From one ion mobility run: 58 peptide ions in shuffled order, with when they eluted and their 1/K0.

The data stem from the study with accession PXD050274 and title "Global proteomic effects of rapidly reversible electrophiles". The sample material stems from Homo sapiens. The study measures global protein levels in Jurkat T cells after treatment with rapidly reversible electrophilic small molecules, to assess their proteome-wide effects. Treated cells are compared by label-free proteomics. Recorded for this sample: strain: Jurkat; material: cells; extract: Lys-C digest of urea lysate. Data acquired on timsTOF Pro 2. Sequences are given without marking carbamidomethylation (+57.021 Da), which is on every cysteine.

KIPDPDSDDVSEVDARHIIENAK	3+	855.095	29.5	1.039
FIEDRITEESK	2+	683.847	23.4	0.957
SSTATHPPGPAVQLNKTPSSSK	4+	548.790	20.2	0.863
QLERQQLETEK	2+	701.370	17.2	0.947
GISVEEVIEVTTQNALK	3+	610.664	49.4	0.831
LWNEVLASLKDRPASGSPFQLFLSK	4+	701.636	47.0	0.957
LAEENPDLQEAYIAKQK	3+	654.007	26.9	0.914
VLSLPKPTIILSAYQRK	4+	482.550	37.5	0.818
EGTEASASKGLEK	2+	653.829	14.6	0.911
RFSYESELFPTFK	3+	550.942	38.0	0.814
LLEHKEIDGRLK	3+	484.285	19.3	0.761
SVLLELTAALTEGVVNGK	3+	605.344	54.3	0.901
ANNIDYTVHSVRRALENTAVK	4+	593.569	31.8	0.850
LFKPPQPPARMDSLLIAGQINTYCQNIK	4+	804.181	39.3	1.054
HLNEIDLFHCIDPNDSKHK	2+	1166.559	30.7	1.224
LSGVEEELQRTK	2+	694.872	24.1	0.973
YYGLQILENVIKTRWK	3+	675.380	46.0	0.903
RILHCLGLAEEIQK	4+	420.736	27.8	0.722
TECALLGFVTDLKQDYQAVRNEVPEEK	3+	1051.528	46.7	1.160
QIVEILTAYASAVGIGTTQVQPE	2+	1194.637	53.9	1.242
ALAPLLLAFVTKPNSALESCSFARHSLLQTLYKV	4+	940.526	50.4	1.078
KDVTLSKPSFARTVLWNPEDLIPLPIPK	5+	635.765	46.4	0.927
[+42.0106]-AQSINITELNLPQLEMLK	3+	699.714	53.1	0.929
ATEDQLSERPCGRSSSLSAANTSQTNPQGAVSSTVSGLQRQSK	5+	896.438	27.6	1.062
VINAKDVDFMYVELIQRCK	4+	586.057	40.4	0.843
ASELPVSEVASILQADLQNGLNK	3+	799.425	54.0	0.990
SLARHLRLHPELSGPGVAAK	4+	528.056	23.3	0.827
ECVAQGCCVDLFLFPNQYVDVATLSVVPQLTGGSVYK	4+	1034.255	56.5	1.167
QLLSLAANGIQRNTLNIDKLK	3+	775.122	35.9	1.012
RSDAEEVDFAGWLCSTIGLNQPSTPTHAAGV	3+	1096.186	47.2	1.044
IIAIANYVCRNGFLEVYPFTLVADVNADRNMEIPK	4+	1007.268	51.0	1.135
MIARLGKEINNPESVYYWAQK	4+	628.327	33.4	0.853
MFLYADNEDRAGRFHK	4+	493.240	25.1	0.790
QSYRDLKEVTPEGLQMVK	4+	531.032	30.2	0.849
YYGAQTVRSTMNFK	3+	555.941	27.5	0.844
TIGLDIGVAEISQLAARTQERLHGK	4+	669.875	44.2	0.912
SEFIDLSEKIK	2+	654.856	32.0	0.959
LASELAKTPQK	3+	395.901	18.2	0.778
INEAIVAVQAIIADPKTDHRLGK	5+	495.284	37.6	0.774
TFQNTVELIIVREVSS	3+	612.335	48.7	0.841
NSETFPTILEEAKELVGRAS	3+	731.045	47.9	0.897
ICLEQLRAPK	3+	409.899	27.5	0.715
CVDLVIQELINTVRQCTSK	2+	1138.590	51.8	1.262
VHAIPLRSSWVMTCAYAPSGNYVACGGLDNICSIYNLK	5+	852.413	42.6	1.048
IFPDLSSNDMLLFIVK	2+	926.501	53.7	1.118
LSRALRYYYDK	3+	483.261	22.3	0.746
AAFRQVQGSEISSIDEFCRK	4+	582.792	29.8	0.844
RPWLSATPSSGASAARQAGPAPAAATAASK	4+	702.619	25.5	0.986
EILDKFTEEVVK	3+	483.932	34.1	0.786
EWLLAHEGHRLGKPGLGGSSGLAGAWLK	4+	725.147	34.8	0.991
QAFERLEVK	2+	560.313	23.8	0.869
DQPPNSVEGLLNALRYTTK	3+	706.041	45.2	0.950
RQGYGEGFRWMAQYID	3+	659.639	39.3	0.799
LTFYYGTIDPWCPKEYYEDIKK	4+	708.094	40.6	0.899
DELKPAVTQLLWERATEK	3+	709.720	37.2	0.939
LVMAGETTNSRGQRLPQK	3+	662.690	19.9	0.892
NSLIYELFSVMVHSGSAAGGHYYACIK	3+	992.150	51.7	1.183
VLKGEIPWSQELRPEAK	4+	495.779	30.8	0.798